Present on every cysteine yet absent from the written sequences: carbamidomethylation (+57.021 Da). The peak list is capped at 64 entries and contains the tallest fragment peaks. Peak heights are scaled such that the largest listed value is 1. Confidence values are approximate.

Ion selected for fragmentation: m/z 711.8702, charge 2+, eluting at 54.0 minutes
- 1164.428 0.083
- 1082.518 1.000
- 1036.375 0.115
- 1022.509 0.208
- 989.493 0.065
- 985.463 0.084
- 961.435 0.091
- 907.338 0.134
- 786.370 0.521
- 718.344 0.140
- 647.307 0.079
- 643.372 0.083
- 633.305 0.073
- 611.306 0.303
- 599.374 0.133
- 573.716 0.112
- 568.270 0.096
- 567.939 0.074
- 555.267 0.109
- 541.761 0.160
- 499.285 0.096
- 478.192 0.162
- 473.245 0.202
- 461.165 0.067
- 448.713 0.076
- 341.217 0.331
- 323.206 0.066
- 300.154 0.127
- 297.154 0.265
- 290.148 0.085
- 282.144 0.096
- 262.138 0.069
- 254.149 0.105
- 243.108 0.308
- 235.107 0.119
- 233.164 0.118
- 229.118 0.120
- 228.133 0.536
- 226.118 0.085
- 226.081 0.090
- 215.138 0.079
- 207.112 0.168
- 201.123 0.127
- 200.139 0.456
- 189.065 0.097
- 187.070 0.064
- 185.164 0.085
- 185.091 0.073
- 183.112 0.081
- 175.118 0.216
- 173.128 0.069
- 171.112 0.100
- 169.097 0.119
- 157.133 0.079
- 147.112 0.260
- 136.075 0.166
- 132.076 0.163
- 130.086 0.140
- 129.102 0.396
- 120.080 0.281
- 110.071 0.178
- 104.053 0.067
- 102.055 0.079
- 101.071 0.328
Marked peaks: y1 +R = 175.118, y5 = 473.245, y8 +PSE = 786.370, y10 +AQ = 985.463, y11 +P = 1082.518, y11++ = 541.761, b2 +NL = 228.133, b3 +I = 341.217, y9-H2O++ = 448.713, b3-H2O = 323.206, a2 = 200.139, int(PAQ) = 297.154, immonium Q = 101.071, immonium E = 102.055
Call: NLIPAQPSEPGSGR
Confidence in the match: highly likely
Modifications: none | Chemical formula: C60H99N19O21 | Theoretical neutral mass: 1421.7263 Da | Share of listed intensity explained: 41% | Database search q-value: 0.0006 | Source protein: Sin3A-associated protein a (SAP130, A0A671U8U1) | Protein's organism: Sparus aurata | Residues the ladder does not order: N1-L2, A5-Q6, P7-E9, P10-G13

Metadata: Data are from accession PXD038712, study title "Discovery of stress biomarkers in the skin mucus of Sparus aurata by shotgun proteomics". Source organism: Sparus aurata. Protein digestion was performed with trypsin. The instrument was Q Exactive.